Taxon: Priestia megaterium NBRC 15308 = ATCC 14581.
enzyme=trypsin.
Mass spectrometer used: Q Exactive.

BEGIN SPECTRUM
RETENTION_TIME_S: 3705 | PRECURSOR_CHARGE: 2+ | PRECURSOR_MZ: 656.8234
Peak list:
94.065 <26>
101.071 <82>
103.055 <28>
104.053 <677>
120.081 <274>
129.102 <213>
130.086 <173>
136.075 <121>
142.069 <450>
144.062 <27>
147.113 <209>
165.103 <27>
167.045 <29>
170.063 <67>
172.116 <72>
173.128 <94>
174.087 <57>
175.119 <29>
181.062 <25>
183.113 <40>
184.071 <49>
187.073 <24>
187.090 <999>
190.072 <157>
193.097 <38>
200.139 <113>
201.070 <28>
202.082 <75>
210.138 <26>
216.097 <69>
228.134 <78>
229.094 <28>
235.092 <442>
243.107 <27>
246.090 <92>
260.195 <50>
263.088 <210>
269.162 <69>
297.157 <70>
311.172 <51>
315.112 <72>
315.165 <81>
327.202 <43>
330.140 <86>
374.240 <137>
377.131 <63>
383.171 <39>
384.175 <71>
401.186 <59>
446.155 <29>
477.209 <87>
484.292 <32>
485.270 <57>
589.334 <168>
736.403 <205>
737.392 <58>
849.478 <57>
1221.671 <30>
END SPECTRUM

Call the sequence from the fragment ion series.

The precursor at m/z 656.8234 with charge 2+ has a neutral mass of 1311.632 Da.

The y-ion series, read from the C-terminus, with a start of 19.018 (water plus a proton):
y1 147.113: +128.095 = K
y2 260.195: +113.082 = L/I
y3 374.240: +114.045 = N
y5 589.334: +215.094 = a mass that would fit N + T, or Q + S
y6 736.403: +147.069 = F
y7 849.478: +113.075 = L/I
Subtracting the last y ion from MH+: 463.16 = residues not identified by this step

From a start of one proton (1.007), the b ions read from the N-terminal end:
b2 263.088: +262.081 = a mass that would fit D + F, or D + M(+15.99), or M + M
b3 377.131: +114.043 = N

From b 377.131, y 849.478 and the neutral mass: 87.04 = S

These steps get as far as [262.081]NSLF[215.094]NLK, leaving the gaps open. Read L as L or I.

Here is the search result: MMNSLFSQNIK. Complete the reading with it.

MM weighs 262.081, for the gap of 262.081.
SQ weighs 215.091, for the gap of 215.094.
Peptide mass: 1311.632 Da (calculated).

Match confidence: 99%
Annotation:
- y1, 147.113
- y2, 260.195
- y3, 374.240
- y5, 589.334
- y6, 736.403
- y7, 849.478
- b2, 263.088
- b3, 377.131
- y1-H2O, 129.102
- y1-NH3, 130.086
- y4-NH3, 485.270
- b4-H2O, 446.155
- a2, 235.092
- int. NS-CO, 174.087
- int. NS-H2O, 184.071
- int. NI-CO, 200.139
- int. NS, 202.082
- int. SQ, 216.097
- int. NI, 228.134
- int. QN, 243.107
- int. MN, 246.090
- int. NSL-H2O, 297.157
- int. NSL, 315.165
- int. SQN, 330.140
- int. FSQN, 477.209
- imm(Q), 101.071
- imm(M), 104.053
- imm(F), 120.081